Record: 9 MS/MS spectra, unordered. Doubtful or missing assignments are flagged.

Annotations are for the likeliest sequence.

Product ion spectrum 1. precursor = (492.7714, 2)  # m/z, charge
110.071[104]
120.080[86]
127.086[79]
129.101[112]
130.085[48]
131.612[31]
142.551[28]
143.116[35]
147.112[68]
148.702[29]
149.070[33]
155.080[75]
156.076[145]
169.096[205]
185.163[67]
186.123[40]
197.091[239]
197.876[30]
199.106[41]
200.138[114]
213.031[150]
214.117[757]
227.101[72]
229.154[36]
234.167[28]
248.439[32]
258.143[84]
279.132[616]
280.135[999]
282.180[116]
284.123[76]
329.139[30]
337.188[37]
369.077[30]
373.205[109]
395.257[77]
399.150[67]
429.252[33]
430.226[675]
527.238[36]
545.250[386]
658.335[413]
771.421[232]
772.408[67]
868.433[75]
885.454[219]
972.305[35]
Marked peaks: none
Best hit: no confident match

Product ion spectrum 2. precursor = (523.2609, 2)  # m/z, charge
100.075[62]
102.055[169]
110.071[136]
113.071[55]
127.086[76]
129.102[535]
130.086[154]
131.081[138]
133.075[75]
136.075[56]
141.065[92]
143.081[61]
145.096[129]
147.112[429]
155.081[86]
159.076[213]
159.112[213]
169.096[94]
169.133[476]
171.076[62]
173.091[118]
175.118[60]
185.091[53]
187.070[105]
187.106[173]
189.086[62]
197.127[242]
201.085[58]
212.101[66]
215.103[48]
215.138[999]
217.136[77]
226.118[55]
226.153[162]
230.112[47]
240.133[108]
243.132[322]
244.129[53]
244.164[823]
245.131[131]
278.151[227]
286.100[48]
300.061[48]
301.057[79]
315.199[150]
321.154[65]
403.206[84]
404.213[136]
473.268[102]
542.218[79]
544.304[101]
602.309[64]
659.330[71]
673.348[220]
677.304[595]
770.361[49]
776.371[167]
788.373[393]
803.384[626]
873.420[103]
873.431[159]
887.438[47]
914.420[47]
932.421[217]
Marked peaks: none
Best hit: no reliable match

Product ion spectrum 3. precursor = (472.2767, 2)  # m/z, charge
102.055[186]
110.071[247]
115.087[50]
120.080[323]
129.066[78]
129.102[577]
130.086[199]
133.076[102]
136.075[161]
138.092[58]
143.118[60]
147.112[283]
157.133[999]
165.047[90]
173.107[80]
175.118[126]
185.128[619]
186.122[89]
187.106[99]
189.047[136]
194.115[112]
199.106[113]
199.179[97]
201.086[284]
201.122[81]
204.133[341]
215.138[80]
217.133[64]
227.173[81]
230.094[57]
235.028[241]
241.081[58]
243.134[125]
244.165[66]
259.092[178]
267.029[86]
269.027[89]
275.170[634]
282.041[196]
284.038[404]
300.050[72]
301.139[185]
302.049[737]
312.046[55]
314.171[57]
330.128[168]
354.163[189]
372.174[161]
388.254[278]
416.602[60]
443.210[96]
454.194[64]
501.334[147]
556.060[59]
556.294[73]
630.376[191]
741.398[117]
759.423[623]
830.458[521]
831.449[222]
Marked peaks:
102.055: a_1
129.102: y_1-18
130.086: y_1-17
147.112: y_1
215.138: a_2
243.134: b_2
275.170: y_2
314.171: b_3
388.254: y_3
443.210: b_4
501.334: y_4
556.294: b_5
630.376: y_5
Best hit: EIAEIIQK
Confidence: probable, 85%
Alternatives: none of these (outside chance, 15%)
Theoretical neutral mass: 942.5386 Da
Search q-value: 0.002
Protein: Exosome nuclease subunit (DASC09_021140, A0AAV5QJJ9)
Protein positions: 519-526

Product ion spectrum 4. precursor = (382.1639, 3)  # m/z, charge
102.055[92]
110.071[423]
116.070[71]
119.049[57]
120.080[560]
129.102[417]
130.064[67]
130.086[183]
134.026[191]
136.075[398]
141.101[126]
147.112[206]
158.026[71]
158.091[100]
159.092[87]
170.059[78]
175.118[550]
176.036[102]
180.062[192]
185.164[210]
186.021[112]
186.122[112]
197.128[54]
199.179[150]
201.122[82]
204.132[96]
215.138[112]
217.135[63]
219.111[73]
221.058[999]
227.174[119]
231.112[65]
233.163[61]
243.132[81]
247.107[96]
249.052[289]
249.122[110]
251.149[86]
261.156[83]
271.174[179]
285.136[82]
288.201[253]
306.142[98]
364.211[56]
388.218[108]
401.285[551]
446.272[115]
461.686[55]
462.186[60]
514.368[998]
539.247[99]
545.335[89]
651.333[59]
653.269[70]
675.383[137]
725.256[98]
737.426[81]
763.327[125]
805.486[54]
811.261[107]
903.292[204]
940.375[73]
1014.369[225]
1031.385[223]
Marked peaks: none
Best hit: no confident match

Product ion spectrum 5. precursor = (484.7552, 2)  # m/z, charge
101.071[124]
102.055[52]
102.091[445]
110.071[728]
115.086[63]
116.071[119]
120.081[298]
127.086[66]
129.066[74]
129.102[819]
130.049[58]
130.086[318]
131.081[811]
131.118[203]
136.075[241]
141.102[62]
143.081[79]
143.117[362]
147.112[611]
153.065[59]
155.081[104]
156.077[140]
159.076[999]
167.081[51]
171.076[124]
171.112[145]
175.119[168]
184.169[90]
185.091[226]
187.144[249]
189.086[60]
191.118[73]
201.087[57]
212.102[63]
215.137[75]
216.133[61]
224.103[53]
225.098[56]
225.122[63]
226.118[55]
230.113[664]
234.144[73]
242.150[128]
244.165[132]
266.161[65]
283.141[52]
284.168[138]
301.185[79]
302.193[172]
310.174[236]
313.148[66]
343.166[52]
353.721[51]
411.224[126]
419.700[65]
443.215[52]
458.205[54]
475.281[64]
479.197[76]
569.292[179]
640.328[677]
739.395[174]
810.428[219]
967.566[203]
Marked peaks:
101.071: int AG-28
115.086: int AA-28
129.066: int AG
129.102: y_1-18
130.086: y_1-17
131.081: a_2
136.075: imm Y
143.081: int AA
143.117: int AV-28
147.112: y_1
159.076: b_2
171.112: int AV
212.102: b_3-18
230.113: b_3
242.150: int AAV
310.174: y_2
411.224: y_3
569.292: y_5
640.328: y_6
739.395: y_7
810.428: y_8
Best hit: SAAVAGTTYK
Confidence: secure, 98%
Theoretical neutral mass: 967.4975 Da
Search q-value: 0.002
Protein: Rab proteins geranylgeranyltransferase component A (DASC09_037220, A0AAV5QPE4)
Protein positions: 295-304

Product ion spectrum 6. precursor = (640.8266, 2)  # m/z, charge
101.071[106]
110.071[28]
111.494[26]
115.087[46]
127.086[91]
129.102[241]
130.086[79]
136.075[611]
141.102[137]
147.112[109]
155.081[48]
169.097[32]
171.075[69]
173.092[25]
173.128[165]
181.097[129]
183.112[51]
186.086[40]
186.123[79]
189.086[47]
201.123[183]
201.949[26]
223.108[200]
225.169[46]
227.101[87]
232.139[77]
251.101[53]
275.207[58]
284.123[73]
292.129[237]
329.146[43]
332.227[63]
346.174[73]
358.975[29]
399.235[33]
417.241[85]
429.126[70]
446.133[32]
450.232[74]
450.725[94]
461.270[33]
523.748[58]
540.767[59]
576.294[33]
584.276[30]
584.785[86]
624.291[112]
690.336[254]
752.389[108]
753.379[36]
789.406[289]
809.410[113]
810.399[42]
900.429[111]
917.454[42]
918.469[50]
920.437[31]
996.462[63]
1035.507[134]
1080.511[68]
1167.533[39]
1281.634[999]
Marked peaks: none
Best hit: not identified

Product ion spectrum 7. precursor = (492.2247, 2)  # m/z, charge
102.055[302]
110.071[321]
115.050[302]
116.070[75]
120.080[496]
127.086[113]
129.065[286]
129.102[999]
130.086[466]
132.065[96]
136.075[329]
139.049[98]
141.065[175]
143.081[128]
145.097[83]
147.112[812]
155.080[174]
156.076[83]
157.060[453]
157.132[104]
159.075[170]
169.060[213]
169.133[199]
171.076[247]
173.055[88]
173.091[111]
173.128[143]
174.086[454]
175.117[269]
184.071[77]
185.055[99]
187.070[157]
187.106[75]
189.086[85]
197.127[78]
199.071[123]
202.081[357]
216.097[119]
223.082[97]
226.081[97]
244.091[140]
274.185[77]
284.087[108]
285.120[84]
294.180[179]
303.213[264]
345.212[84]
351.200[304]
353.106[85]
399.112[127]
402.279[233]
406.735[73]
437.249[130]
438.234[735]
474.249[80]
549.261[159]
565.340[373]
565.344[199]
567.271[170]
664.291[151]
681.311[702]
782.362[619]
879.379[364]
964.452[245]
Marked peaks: none
Best hit: not identified

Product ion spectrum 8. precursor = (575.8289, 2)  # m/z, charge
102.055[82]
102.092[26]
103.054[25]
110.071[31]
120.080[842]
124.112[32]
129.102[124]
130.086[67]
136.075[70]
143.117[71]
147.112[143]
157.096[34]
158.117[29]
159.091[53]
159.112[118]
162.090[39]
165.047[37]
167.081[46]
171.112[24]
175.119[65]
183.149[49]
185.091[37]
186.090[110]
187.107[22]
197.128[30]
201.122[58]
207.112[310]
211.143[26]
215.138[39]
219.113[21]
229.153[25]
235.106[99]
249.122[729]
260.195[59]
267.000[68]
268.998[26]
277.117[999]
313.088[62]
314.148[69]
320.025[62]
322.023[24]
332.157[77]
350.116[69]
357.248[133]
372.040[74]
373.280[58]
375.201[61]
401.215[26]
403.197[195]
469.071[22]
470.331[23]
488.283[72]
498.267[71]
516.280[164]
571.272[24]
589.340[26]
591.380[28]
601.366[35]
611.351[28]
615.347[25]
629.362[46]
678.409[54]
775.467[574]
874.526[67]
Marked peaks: none
Best hit: no peptide assigned

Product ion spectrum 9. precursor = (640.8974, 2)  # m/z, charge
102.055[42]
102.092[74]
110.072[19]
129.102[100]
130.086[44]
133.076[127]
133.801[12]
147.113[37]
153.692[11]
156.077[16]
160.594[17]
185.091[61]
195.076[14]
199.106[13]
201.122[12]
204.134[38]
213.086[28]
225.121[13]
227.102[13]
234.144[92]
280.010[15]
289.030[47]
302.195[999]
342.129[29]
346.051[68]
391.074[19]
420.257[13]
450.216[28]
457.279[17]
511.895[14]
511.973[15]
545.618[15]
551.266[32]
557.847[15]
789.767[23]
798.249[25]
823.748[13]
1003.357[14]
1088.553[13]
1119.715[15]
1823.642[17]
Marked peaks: none
Best hit: none found

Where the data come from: Organism: Saccharomycopsis capsularis. The study asks whether the conserved tRNA-Leu(CAG) gene in Saccharomycopsis yeasts, which translate CUG as serine, contributes to leucine translation at CUG codons. This dataset covers proteomics of an S. capsularis strain with the single tRNA-Leu(CAG) gene deleted, grown vegetatively, to check the amino acid identity at CUG sites. Proteolysis was carried out with trypsin. Measurements were performed with Q Exactive as the instrument. Fragments with a clear isotope pattern were recalculated as singly charged ions.